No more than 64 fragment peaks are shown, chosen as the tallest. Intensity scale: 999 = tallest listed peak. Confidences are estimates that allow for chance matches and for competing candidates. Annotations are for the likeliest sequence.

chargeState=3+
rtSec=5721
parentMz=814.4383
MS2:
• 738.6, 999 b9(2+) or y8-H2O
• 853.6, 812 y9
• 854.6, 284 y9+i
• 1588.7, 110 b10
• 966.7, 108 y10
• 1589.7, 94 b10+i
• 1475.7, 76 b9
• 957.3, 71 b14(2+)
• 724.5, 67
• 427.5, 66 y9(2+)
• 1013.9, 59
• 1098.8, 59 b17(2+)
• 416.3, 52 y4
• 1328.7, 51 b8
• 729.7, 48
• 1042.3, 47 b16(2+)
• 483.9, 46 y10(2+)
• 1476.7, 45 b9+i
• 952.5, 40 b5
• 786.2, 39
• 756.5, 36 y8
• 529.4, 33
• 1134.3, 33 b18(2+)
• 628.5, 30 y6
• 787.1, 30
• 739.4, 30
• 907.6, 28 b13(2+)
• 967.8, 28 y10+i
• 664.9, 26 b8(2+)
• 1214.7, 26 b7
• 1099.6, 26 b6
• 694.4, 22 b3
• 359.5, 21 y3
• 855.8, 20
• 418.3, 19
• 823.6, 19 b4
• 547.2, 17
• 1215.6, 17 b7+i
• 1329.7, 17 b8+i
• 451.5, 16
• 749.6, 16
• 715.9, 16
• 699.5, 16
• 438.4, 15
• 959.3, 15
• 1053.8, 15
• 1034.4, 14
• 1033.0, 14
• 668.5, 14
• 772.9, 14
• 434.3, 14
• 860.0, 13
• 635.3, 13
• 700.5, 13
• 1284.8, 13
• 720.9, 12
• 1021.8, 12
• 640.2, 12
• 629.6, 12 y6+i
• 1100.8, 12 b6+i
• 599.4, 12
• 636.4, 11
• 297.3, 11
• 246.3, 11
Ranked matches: {"(itraq8)-ELFEEFDNFLPGAVIGIAR": "99%"}
Backbone bonds with an ion: 15 of 18 | Observed mass: 2440.293 Da | Order not fixed by the main ion series: E1-F3, G12-A13

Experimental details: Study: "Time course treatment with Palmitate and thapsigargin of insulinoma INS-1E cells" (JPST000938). Organism: Rattus rattus. Sample conditions: material: INS-1E insulinoma cells; strain: INS-1E. Digestion was done with trypsin. Which instrument and fragmentation? LTQ Orbitrap Velos and CID. Low-resolution MS/MS; allow 0.5 m/z on fragment masses.